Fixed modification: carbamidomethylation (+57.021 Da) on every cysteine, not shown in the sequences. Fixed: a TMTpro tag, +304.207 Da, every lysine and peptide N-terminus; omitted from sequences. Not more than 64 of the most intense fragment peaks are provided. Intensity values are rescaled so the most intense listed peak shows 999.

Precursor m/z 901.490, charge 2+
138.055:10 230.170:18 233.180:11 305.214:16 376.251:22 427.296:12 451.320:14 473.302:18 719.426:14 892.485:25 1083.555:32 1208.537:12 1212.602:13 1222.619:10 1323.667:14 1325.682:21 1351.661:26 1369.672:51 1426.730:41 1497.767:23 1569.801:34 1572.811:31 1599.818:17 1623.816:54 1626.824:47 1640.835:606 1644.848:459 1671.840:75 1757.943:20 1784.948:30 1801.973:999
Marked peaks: 451.320 [y1 +K]; 1083.555 [y6]; 1212.602 [y7 +E]; 1325.682 [y8 +L]; 1426.730 [y9 +T]; 376.251 [b1 +A]; 719.426 [b4 +TLE]; 1351.661 [b9]; 1323.667 [a9]; 892.485 [prec-18(2+)]; 1801.973 [prec]; 305.214 [tag ion]
Possible sequences:
* ATLEMVNHEK with a sodium ion in place of a proton (+21.982 Da); the site is not settled, tentative, 40%

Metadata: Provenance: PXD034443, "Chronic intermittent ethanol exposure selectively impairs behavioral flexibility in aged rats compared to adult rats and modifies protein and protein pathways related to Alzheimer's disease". In terms of species, the sample is from Rattus norvegicus. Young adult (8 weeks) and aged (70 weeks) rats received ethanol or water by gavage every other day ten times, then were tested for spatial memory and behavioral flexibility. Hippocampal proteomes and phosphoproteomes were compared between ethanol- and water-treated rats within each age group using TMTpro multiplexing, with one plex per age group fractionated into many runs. Digest: trypsin. The mass spectrometer used for acquisition was Q Exactive HF.